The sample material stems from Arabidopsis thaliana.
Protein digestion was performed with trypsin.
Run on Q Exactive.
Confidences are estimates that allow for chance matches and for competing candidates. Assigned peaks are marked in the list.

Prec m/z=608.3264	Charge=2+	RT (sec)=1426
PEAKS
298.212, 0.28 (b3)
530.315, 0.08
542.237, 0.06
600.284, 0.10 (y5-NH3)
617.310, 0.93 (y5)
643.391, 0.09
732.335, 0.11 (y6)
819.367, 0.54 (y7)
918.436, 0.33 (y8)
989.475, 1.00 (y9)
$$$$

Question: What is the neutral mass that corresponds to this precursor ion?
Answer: Multiplying (m/z − 1.00728) by 2 gives a neutral mass of 1214.638 Da.

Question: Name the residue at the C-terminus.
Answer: K (lysine).

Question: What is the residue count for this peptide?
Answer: Length: 11 residues.

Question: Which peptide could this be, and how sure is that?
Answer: LLAVSDPNQMK
Est. probability: 99%
Alternative assignments: none in contention

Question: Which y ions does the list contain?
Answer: y5, y6, y7, y8 and y9.

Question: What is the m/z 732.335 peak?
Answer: The identity of the m/z 732.335 peak is y6: the last 6 residues (DPNQMK), charge 1+.

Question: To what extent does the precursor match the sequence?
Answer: The calculated m/z equals 608.3237; accordingly, the error equals +4.4 ppm.